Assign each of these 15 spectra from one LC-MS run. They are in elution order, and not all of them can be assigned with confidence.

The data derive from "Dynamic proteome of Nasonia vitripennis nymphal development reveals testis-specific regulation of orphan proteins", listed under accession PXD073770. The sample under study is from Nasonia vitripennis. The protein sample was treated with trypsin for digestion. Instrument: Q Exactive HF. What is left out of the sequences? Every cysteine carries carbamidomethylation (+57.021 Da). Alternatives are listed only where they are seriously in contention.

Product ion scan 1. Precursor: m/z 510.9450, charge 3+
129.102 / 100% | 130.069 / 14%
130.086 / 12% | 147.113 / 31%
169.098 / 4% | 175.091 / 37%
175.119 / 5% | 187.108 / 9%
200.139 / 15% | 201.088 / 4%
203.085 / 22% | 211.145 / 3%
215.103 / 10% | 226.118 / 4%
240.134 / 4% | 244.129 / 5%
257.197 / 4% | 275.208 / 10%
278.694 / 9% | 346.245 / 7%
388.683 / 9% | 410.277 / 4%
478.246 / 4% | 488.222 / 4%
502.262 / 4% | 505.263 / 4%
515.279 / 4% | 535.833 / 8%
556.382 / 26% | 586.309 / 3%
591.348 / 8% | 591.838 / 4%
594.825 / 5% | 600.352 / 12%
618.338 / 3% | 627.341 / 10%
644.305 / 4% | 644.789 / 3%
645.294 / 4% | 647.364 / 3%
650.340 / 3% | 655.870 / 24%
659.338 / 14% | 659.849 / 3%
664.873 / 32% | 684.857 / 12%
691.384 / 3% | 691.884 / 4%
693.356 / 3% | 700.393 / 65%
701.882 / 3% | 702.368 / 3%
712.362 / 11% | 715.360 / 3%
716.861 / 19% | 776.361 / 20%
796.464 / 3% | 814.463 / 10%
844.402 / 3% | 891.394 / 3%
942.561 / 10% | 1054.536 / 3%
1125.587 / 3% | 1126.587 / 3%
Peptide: unidentified

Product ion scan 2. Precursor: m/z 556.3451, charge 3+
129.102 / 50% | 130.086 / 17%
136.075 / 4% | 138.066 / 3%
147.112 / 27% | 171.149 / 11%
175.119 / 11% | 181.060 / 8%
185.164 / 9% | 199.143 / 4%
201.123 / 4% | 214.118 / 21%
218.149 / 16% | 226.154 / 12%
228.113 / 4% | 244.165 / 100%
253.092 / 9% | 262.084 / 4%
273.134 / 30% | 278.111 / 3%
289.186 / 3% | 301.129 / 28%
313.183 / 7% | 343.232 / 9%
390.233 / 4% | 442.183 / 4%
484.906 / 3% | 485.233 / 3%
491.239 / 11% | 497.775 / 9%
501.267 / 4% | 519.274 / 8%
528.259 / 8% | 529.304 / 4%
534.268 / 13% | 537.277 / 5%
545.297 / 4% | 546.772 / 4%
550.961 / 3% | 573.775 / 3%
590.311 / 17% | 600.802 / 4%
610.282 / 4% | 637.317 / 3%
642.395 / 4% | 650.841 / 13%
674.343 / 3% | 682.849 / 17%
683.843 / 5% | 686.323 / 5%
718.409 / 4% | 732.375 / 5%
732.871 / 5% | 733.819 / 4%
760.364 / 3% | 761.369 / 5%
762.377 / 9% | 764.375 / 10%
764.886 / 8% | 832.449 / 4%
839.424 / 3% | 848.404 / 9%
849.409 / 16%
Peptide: unidentified
A peptide near this m/z would explain some peaks: HYGGLTGM[Oxidation]NKAETAAK, charge 3, m/z 555.61; its peaks: 147.11 y1 | 218.15 y2 | 289.19 y3 | 301.13 b2 | 390.23 y4 | 519.27 y5 | 528.26 b5 | 590.31 y6 | 686.32 b7 | 718.41 y7 | 832.45 y8

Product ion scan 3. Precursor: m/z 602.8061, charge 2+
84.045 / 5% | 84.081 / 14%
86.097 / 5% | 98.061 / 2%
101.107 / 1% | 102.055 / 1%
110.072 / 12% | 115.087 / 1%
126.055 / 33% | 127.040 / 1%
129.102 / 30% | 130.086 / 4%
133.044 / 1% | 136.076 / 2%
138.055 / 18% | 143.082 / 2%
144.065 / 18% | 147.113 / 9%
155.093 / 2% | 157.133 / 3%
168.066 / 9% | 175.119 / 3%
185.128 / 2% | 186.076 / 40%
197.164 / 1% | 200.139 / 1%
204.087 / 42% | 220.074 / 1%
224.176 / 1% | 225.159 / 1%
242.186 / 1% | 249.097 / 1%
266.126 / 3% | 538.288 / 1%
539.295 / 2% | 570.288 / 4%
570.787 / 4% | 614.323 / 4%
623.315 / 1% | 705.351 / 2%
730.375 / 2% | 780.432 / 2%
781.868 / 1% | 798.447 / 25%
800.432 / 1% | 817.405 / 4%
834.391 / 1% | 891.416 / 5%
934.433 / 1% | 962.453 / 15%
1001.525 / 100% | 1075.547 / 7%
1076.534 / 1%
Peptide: unknown

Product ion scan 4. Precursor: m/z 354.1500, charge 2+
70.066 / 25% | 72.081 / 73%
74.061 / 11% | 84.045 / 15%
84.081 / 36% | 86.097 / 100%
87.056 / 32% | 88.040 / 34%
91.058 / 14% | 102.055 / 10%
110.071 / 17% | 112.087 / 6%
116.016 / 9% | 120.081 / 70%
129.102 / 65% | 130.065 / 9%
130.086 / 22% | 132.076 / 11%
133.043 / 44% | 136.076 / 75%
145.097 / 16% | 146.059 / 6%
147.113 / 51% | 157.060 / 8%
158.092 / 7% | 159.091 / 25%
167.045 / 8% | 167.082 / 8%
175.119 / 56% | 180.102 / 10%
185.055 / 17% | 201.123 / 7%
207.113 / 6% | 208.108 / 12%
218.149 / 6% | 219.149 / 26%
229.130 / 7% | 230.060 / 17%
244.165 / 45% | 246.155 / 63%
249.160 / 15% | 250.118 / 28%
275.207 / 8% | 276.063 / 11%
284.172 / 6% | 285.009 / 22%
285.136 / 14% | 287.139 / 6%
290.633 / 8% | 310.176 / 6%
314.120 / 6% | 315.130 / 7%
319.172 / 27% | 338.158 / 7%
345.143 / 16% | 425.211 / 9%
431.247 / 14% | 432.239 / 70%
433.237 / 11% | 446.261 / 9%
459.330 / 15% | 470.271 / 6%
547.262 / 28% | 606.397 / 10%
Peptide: no confident match

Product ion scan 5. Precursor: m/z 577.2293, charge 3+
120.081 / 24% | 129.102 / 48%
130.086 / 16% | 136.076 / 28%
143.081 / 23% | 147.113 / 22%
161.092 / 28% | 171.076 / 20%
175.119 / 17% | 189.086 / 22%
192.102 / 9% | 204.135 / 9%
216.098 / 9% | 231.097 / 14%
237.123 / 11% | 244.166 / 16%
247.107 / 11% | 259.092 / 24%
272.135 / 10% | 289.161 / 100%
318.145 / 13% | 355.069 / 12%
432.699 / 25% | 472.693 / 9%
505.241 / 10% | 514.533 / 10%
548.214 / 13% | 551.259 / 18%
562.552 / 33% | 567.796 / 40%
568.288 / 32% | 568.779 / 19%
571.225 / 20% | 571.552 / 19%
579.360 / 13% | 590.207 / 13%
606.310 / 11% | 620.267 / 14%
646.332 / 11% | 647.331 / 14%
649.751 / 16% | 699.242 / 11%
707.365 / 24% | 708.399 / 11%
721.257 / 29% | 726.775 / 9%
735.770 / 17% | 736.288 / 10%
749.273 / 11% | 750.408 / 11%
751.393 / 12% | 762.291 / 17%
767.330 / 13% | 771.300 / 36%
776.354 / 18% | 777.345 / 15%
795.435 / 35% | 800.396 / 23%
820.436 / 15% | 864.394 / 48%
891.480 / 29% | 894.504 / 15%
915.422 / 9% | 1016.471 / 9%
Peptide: no peptide assigned

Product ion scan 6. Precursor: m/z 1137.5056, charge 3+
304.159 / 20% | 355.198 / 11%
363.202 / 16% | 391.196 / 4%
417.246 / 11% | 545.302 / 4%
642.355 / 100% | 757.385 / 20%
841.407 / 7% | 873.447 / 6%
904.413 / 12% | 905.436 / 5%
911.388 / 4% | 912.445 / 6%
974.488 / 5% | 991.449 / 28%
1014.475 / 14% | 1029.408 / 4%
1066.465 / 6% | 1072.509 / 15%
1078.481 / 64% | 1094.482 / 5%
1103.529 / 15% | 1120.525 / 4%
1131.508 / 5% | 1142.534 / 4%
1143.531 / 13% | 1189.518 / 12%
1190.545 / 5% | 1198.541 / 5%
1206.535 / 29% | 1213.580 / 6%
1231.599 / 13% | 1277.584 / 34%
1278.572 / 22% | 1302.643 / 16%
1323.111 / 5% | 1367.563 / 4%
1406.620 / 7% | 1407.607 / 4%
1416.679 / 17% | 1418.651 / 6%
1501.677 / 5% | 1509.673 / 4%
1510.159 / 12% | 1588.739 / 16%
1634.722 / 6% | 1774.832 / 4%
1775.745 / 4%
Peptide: none found

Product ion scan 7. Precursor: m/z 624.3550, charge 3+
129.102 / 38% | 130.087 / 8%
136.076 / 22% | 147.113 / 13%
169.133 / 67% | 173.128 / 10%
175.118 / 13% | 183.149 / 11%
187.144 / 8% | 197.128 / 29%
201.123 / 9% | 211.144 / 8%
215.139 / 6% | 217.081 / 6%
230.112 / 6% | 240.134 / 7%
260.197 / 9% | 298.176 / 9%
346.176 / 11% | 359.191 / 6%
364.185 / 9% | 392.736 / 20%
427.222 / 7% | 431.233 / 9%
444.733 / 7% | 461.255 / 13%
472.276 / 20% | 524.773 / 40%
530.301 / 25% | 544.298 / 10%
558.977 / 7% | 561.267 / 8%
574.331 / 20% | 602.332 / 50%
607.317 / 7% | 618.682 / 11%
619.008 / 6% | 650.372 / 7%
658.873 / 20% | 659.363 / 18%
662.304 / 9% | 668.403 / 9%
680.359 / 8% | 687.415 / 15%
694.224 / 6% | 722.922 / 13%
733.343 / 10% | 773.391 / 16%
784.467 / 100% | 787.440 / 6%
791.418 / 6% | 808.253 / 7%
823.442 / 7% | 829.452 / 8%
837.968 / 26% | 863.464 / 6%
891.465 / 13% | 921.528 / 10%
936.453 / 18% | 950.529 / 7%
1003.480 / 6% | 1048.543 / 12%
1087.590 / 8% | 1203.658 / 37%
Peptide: no confident match

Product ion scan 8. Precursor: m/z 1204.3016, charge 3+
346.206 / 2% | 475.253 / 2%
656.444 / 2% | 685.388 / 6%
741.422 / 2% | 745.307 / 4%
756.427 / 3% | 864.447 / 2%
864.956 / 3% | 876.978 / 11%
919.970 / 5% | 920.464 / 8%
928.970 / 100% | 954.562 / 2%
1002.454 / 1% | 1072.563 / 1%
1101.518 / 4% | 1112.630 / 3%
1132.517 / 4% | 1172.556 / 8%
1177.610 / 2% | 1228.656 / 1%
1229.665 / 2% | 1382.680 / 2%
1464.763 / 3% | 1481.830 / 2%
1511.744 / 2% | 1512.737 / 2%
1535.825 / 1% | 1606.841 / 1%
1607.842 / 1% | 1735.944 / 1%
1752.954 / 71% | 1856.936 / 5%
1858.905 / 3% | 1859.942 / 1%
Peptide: no confident match

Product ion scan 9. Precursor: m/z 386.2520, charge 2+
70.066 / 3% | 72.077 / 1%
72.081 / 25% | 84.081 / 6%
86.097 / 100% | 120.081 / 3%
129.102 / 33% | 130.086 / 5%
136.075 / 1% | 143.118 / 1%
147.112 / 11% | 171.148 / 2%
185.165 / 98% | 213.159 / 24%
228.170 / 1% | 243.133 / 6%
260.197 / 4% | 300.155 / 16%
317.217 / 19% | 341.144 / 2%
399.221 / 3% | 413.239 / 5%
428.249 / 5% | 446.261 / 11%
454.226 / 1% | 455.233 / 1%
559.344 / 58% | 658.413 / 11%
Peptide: LVIEGIK
ID confidence: 0.95
Lower-ranked matches: none in contention
Elemental formula: C36H66N8O10 | Precursor mass error: -1.0 ppm | Stretches of unproven order: none
Ion assignments:
70.066 / 3% = ? | 72.077 / 1% = ?
72.081 / 25% = immonium V | 84.081 / 6% = immonium K-NH3
86.097 / 100% = immonium L/I | 120.081 / 3% = ?
129.102 / 33% = y1-H2O | 130.086 / 5% = y1-NH3
136.075 / 1% = ? | 143.118 / 1% = ?
147.112 / 11% = y1 | 171.148 / 2% = ?
185.165 / 98% = a2 | 213.159 / 24% = b2
228.170 / 1% = ? | 243.133 / 6% = int IE
260.197 / 4% = y2 | 300.155 / 16% = int IEG
317.217 / 19% = y3 | 341.144 / 2% = ?
399.221 / 3% = int VIEG | 413.239 / 5% = int IEGI
428.249 / 5% = y4-H2O | 446.261 / 11% = y4
454.226 / 1% = ? | 455.233 / 1% = ?
559.344 / 58% = y5 | 658.413 / 11% = y6

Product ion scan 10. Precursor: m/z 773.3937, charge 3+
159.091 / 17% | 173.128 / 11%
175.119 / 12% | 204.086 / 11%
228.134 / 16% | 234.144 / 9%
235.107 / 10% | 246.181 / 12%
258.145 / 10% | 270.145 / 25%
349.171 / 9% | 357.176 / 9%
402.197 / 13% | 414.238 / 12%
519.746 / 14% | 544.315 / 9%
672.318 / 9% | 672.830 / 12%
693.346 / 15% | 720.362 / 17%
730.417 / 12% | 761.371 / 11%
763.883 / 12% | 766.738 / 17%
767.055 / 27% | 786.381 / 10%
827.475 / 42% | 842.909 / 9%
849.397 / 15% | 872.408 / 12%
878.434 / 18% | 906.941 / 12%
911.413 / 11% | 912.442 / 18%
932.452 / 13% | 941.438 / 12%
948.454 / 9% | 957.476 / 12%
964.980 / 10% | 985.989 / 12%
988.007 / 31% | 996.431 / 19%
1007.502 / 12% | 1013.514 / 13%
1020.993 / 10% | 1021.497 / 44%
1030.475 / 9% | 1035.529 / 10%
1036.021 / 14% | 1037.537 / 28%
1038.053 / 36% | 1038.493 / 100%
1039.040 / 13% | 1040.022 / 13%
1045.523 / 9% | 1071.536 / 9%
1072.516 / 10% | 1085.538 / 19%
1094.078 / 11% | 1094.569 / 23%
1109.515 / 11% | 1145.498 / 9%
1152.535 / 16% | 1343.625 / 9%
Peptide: not identified

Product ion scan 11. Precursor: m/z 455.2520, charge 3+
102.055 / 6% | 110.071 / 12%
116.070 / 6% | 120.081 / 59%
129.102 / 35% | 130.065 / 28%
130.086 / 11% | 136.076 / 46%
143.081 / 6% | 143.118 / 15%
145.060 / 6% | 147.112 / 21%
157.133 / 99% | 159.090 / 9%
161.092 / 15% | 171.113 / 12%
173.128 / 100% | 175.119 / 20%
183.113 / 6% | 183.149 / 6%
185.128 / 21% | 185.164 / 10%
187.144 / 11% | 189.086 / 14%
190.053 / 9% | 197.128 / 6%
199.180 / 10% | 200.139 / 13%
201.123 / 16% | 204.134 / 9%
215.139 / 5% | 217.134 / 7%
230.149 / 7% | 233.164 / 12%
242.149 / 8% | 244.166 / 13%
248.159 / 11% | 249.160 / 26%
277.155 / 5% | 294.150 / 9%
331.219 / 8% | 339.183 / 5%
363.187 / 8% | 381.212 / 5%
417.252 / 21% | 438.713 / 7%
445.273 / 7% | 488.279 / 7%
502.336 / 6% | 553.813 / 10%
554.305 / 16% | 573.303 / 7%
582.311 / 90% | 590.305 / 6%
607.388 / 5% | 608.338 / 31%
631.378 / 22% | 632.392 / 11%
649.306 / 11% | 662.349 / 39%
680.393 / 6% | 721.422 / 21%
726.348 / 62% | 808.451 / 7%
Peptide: SIGSADLLFERR
ID confidence: 0.35
Lower-ranked matches: none in contention
Ion assignments:
102.055 / 6% = immonium E | 110.071 / 12% = ?
116.070 / 6% = ? | 120.081 / 59% = immonium F
129.102 / 35% = ? | 130.065 / 28% = ?
130.086 / 11% = ? | 136.076 / 46% = ?
143.081 / 6% = ? | 143.118 / 15% = ?
145.060 / 6% = ? | 147.112 / 21% = ?
157.133 / 99% = ? | 159.090 / 9% = ?
161.092 / 15% = ? | 171.113 / 12% = ?
173.128 / 100% = a2 | 175.119 / 20% = y1
183.113 / 6% = b2-H2O | 183.149 / 6% = ?
185.128 / 21% = ? | 185.164 / 10% = ?
187.144 / 11% = ? | 189.086 / 14% = ?
190.053 / 9% = ? | 197.128 / 6% = ?
199.180 / 10% = ? | 200.139 / 13% = ?
201.123 / 16% = b2 | 204.134 / 9% = ?
215.139 / 5% = ? | 217.134 / 7% = ?
230.149 / 7% = a3 | 233.164 / 12% = ?
242.149 / 8% = ? | 244.166 / 13% = ?
248.159 / 11% = ? | 249.160 / 26% = ?
277.155 / 5% = ? | 294.150 / 9% = ?
331.219 / 8% = y2 | 339.183 / 5% = ?
363.187 / 8% = ? | 381.212 / 5% = ?
417.252 / 21% = y6++ | 438.713 / 7% = ?
445.273 / 7% = ? | 488.279 / 7% = ?
502.336 / 6% = ? | 553.813 / 10% = ?
554.305 / 16% = ? | 573.303 / 7% = y10-H2O++
582.311 / 90% = y10++ | 590.305 / 6% = y4-NH3
607.388 / 5% = ? | 608.338 / 31% = ?
631.378 / 22% = ? | 632.392 / 11% = ?
649.306 / 11% = ? | 662.349 / 39% = ?
680.393 / 6% = ? | 721.422 / 21% = ?
726.348 / 62% = ? | 808.451 / 7% = ?

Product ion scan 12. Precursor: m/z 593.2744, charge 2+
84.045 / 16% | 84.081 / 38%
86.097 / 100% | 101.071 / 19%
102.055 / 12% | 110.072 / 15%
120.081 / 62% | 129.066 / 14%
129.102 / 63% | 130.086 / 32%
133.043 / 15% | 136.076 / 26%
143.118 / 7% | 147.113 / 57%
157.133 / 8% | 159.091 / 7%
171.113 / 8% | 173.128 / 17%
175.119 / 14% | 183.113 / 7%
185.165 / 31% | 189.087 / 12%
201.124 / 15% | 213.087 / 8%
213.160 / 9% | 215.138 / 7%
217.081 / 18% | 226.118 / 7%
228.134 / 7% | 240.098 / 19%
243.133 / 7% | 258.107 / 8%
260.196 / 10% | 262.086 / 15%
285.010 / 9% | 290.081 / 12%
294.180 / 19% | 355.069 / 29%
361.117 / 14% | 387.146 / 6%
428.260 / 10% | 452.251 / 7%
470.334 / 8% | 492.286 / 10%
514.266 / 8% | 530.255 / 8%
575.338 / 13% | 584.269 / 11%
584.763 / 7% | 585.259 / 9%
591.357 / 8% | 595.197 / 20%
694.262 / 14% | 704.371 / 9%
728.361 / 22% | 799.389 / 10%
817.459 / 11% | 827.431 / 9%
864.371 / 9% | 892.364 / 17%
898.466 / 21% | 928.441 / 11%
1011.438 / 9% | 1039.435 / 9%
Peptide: none found

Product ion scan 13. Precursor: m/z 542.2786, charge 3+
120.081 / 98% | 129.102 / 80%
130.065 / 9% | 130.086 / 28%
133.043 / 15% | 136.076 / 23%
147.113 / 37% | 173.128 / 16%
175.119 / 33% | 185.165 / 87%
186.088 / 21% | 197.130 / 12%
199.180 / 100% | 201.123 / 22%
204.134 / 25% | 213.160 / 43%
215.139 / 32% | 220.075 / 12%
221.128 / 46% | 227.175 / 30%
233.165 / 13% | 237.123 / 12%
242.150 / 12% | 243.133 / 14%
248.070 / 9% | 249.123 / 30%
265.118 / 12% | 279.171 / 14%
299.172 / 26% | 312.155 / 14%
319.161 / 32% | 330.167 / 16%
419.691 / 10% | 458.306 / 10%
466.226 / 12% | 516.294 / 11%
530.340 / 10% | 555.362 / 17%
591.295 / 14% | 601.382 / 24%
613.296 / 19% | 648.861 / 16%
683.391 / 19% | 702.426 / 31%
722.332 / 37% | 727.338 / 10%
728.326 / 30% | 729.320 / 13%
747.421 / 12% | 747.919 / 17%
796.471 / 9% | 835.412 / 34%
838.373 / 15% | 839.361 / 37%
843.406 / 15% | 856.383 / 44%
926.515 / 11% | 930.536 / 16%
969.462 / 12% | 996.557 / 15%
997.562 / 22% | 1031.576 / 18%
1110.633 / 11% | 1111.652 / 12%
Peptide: no peptide assigned

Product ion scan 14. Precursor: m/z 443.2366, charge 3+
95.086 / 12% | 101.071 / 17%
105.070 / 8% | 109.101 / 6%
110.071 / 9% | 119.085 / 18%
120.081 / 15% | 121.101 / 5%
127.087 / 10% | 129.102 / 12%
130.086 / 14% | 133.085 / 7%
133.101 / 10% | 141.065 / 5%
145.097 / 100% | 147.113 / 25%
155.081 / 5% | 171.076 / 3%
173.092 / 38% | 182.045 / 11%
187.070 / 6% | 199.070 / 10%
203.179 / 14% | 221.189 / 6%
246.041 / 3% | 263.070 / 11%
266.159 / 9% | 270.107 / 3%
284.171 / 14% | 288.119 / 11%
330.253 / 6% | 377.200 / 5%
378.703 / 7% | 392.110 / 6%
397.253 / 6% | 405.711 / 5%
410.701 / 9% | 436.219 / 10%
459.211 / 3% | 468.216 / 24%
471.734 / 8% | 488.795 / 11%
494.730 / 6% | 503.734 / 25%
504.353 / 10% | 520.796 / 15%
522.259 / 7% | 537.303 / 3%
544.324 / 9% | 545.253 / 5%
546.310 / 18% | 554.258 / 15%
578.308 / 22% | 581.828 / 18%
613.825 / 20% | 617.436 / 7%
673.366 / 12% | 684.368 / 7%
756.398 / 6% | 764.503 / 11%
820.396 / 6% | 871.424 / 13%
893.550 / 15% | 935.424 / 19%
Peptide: not identified

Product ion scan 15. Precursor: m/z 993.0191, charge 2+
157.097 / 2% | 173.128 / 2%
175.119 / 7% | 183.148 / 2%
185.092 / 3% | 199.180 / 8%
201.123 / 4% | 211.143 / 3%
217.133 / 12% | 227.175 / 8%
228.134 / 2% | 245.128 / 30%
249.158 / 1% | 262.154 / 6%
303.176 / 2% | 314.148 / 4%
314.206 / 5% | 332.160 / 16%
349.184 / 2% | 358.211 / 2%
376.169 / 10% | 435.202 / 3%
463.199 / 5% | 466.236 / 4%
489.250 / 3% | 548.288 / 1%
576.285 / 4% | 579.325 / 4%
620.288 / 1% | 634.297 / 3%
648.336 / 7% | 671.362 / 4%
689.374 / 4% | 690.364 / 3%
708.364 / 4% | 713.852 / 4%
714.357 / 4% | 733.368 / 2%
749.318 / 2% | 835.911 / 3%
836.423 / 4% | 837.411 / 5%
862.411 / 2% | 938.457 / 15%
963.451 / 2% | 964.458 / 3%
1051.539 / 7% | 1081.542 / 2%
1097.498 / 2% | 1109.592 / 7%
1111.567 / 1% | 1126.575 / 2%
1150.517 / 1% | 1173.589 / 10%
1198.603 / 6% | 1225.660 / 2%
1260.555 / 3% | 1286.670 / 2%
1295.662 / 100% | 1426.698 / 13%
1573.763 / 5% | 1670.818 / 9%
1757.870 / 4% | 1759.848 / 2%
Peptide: no reliable match